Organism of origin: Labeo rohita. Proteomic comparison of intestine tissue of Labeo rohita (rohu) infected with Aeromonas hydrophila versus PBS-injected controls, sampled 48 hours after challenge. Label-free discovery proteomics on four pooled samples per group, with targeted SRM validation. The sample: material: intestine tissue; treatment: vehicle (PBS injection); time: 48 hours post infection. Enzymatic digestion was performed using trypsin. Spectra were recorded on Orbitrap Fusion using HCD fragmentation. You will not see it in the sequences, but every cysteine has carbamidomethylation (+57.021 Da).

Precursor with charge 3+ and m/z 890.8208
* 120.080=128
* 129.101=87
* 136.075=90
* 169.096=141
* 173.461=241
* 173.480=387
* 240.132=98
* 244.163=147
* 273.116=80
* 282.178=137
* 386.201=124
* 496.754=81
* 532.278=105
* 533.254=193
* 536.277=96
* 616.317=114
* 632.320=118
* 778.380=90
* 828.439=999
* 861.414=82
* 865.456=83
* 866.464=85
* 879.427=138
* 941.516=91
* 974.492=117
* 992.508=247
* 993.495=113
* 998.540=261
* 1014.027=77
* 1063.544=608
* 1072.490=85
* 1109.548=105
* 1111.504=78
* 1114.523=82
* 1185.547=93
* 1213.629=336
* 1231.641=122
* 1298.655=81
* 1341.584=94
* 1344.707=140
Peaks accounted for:
- 533.254: y_4
- 632.320: y_5 +V
- 828.439: y_7 +PV
- 941.516: y_8 +I
- 998.540: y_9 +G
- 1213.629: y_11 +SQ
- 536.277: b_5
- 778.380: b_7 +NQ
- 879.427: b_8 +T
- 992.508: b_9 +I
- 496.754: b_9^2
- 1063.544: b_10 +A
- 532.278: b_10^2
- 1231.641: b_12 +PA
- 616.317: b_12^2
- 1344.707: b_13 +L
- 865.456: b_17^2
- 129.101: y_1-H2O
- 386.201: y_3-H2O
- 861.414: b_8-H2O
- 974.492: b_9-H2O
- 169.096: internal-AP
- 240.132: internal-APA
- 273.116: internal-SQG
- 282.178: internal-IAP
Matches:
- AVEHVNQTIAPALISQGIPVVEQEK	99%
Modified residues: none
Molecular formula: C118H196N32O38
Matched intensity: 71%
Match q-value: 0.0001